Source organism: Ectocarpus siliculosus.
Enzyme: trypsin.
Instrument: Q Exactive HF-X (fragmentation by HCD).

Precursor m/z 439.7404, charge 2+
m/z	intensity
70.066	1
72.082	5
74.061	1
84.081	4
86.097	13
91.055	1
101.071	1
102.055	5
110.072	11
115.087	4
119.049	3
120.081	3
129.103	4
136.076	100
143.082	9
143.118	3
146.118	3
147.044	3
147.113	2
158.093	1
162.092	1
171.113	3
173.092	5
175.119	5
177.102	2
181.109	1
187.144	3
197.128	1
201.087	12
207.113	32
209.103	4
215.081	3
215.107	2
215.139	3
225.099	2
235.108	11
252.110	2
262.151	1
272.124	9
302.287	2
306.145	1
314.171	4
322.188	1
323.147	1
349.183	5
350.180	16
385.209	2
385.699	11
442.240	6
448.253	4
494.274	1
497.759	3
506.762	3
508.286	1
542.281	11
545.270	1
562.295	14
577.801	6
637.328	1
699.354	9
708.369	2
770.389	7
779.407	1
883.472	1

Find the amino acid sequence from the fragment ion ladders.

Precursor neutral mass is 877.466 Da (m/z 439.7404, charge state 2+).

y ladder as read from the C-terminus, with water plus a proton (19.018) as the base:
y1 175.119: +156.101 = R
y? 508.286: +333.167 = a gap that may be F + W (this step gives no order)
y? 637.328: +129.042 = E
y? 708.369: +71.041 = A
y? 779.407: +71.038 = A
What remains between the final y ion and the whole peptide (MH+)? 99.07 = V

Together the steps give VAAE{333.167}R, with each open stretch written as its mass.

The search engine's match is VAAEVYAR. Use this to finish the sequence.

333.167: VYA, 333.169 by calculation
Peptide mass: 877.466 Da (calculated).

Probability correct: 0.98
Labelled peaks: {"136.08": "imm(Y)", "272.12": "int(AAE)", "102.06": "imm(E)", "72.08": "imm(V)", "175.12": "y(1)+", "143.12": "a(2)+", "171.11": "b(2)+", "708.37": "y(6)+", "508.29": "y(4)+", "158.09": "y(1)-NH3+", "637.33": "y(5)+", "779.41": "y(7)+"}
Looks chimeric with: YAAEIAHNVSSR (3+, m/z 439.89): b(2)+ 235.11, y(2)+ 262.15, b(3)+ 306.15, y(3)+ 349.18, y(4)+ 448.25, y(5)+ 562.30, y(6)+ 699.35, y(7)+ 770.39, y(8)+ 883.47